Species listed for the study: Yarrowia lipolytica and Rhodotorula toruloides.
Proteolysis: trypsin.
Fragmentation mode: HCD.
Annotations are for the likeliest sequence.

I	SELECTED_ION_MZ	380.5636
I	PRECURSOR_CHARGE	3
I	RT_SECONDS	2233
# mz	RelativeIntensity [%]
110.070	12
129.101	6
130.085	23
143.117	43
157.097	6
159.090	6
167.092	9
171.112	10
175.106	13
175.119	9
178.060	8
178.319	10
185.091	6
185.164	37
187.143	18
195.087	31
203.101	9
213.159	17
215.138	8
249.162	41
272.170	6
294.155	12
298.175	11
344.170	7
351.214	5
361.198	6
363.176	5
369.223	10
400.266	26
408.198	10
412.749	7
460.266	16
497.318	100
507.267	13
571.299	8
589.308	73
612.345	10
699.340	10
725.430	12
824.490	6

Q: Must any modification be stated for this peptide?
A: The answer is no.

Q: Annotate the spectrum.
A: y3 400.266, y4 497.318, y4^2 249.162, y5 612.345, y6 725.430, y7 824.490, y7^2 412.749, b2 203.101, y1-18 129.101, y1-17 130.085, b2-18 185.091, b3-18 298.175, a2 175.106, internal-PPR 351.214

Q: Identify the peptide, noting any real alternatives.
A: TTIVIDPPRK
Confidence: secure, 99%
Likely also present: GHVNVVVIGHVDSGK (4+), giving b2 195.087, b3 294.155, b4 408.198, b5 507.267, y7 699.340